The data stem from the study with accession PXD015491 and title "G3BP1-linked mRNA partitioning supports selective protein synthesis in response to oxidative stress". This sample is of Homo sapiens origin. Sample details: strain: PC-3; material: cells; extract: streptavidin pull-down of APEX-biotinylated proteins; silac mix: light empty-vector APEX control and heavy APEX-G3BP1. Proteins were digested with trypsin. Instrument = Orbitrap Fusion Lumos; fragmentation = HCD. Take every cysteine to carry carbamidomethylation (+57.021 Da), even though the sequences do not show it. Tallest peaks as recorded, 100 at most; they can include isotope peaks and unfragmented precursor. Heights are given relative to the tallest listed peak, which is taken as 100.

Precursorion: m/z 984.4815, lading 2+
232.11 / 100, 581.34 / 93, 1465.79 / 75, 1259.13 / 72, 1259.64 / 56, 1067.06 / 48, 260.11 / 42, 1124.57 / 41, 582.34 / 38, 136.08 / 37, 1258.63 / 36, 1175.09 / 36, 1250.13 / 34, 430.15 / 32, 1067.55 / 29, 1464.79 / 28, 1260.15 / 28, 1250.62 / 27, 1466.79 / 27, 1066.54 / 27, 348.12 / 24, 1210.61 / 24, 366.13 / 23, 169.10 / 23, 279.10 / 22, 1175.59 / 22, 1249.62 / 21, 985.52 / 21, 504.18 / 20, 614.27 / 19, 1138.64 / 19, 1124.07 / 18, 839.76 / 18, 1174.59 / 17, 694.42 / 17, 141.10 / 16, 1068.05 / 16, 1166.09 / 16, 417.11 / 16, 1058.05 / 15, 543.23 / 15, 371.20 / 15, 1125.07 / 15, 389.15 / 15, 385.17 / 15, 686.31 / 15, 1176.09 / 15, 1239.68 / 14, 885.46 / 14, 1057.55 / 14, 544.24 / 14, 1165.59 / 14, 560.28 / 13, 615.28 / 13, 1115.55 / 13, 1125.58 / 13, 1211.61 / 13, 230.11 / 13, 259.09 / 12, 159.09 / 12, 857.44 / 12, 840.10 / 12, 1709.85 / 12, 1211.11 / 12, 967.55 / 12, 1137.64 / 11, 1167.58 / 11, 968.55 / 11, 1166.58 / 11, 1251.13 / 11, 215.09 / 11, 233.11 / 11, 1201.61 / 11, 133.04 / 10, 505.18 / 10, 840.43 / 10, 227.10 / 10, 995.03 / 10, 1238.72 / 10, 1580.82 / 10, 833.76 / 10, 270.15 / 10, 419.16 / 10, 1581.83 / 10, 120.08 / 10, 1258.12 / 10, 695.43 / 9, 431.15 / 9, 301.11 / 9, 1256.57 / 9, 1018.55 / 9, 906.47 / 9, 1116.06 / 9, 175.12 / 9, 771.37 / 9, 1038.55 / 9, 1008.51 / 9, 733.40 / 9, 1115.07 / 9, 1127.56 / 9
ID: CVEDPETGLCLLPLTDK(+8) (confidence 99%)
Modified residues: a heavy SILAC label on K17; Elemental formula: C77[13C]6H138N18[15N]2O30S2; Theoretical neutral mass: 1966.9471 Da; Explained intensity: 24%; Source protein: Plectin (PLEC, Q15149); Protein positions: 3008-3024; Neutral mass: 1966.948 Da
Peak annotations:
232.11 → a2
581.34 → y5
260.11 → b2
582.34 → y5 iso1
1464.79 → y13
504.18 → b4
694.42 → y6
371.20 → y3
389.15 → b3
385.17 → int PETG
967.55 → y8
1137.64 → y10
968.55 → y8 iso1
233.11 → a2 iso1
133.04 → a1
505.18 → b4 iso1
270.15 → y2
695.43 → y6 iso1